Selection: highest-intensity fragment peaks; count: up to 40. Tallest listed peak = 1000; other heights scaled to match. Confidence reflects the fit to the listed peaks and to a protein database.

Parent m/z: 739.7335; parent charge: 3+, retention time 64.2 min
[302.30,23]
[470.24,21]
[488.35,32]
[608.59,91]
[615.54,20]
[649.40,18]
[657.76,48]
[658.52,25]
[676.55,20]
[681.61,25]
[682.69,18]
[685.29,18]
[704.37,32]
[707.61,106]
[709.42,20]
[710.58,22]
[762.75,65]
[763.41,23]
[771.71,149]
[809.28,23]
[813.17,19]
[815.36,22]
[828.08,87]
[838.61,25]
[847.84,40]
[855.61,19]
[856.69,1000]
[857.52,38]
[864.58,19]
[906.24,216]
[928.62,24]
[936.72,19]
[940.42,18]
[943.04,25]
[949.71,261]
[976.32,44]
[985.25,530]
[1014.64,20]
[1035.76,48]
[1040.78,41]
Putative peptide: FTASVGIQVVGDDLTVTNPKR [confident, 99%]
Formula: C97H161N27O32 | Calculated mass: 2216.1801 Da | Intensity explained: 79% | Bonds covered: 13 of 20 | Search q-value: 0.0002 | Protein's organism: Gallus gallus | Measured neutral mass: 2216.179 Da
Peak annotations:
- 615.54: y5
- 815.36: y7
- 928.62: y8
- 608.59: y11++
- 657.76: y12++
- 707.61: y13++
- 771.71: y14++
- 828.08: y15++
- 856.69: y16++
- 906.24: y17++
- 949.71: y18++
- 985.25: y19++
- 1035.76: y20++
- 488.35: b5-H2O

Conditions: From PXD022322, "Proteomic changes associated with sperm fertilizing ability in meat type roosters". The sample was sourced from Gallus gallus. Sample conditions: material: spermatozoa. Digestion was done with trypsin. Mass spectrometer used: LTQ Orbitrap Velos. Low-resolution MS/MS; allow 0.5 m/z on fragment masses.